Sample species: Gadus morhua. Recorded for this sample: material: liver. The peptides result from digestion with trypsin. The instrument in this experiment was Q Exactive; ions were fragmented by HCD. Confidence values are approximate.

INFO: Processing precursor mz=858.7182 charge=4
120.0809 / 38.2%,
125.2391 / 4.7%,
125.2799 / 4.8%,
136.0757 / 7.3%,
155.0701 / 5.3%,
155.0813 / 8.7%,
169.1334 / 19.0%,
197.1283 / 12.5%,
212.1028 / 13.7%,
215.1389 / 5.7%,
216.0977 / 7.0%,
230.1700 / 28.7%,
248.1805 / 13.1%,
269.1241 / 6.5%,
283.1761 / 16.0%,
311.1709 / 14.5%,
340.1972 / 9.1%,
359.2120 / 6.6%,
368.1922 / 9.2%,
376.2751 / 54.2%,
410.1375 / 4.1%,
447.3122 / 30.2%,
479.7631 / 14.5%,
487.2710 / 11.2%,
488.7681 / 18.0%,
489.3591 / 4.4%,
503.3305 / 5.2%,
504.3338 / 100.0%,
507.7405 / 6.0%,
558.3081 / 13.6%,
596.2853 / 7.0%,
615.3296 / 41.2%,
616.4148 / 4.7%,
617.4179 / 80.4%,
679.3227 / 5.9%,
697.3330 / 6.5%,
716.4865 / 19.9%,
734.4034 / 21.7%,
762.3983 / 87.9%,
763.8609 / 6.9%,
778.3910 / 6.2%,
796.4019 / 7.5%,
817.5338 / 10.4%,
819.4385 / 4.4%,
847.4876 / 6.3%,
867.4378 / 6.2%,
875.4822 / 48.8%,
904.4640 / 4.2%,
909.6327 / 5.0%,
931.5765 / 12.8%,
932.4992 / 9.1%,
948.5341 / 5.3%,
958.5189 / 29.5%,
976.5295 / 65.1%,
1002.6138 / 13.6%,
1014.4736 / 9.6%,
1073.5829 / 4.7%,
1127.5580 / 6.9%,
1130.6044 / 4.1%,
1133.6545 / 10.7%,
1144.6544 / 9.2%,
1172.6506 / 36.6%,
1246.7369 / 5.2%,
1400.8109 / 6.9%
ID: [TMT6plex]-EQAGFITPVPGGVGPM[Oxidation]TVAMLMANTVLGAK[TMT6plex]
ID confidence: 50%
Also possible: [TMT6plex]-EQAGFITPVPGGVGPMTVAM[Oxidation]LMANTVLGAK[TMT6plex], 45%
Same sequence; the site is what is uncertain.
From protein: C-1-tetrahydrofolate synthase, cytoplasmic (mthfd1b, A0A8C5A140)
Residues: 262-291
Measured neutral mass: 3430.844 Da
Assigned peaks for the first candidate: y1 376.2751; y2 447.3122; y3 504.3338; y4 617.4179; y5 716.4865; y6 817.5338; y7 931.5765; y8 1002.6138; y9 1133.6545; y10 1246.7369; y21 2+ 1130.6044; b1 359.2120; b2 487.2710; b3 558.3081; b4 615.3296; b5 762.3983; b6 875.4822; b7 976.5295; b8 1073.5829; b9 1172.6506; b7-H2O 958.5189; a5 734.4034; a6 847.4876; a7 948.5341; a9 1144.6544; PG internal 155.0813; PV-CO internal 169.1334; PV internal 197.1283; PGG internal 212.1028; IT internal 215.1389; NT internal 216.0977; VPGG internal 311.1709; PGGVG internal 368.1922; imm F 120.0809; intact tag 230.1700